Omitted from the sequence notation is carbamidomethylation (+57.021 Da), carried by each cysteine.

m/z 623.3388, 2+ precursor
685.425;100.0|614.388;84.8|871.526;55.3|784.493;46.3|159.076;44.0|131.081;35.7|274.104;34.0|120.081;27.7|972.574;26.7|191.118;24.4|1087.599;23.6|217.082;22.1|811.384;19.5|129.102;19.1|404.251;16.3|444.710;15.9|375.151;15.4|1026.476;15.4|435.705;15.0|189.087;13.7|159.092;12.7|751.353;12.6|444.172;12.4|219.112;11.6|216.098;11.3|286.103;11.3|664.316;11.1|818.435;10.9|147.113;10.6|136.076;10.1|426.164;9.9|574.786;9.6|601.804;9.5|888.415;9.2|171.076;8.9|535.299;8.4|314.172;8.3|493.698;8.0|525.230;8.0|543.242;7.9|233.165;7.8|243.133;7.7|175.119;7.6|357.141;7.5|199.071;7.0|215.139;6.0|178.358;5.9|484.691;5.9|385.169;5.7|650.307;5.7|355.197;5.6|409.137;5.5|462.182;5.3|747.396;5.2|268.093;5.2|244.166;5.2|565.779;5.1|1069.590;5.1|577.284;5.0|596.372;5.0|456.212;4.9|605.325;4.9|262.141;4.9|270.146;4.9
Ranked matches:
1. SADTSVAPLGSLK - confident
PTMs: none; Theoretical neutral mass: 1244.6612 Da; Error: +1.5 ppm; Matched intensity: 62%; Cleavages seen: 8 of 12; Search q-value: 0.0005; Specificity: one end was not made by the enzyme; Residues whose order the peaks leave open: S1-A2, P8-L9, G10-L12
Labelled peaks:
- 147.113: y1
- 404.251: y4
- 614.388: y6
- 685.425: y7
- 784.493: y8
- 871.526: y9
- 972.574: y10
- 1087.599: y11
- 159.076: b2
- 274.104: b3
- 375.151: b4
- 462.182: b5
- 129.102: y1-H2O
- 596.372: y6-H2O
- 1069.590: y11-H2O
- 535.299: y11-H2O++
- 357.141: b4-H2O
- 444.172: b5-H2O
- 543.242: b6-H2O
- 131.081: a2
- 171.076: int. TS-H2O
- 189.087: int. TS
- 199.071: int. DT-H2O
- 217.082: int. DT
- 355.197: int. SVAP

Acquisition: Organism: Arabidopsis thaliana. The sample: material: whole seedlings; time: 11 days old. Digestion was done with trypsin. Spectra were acquired by HCD fragmentation; the instrument was Orbitrap Fusion Lumos.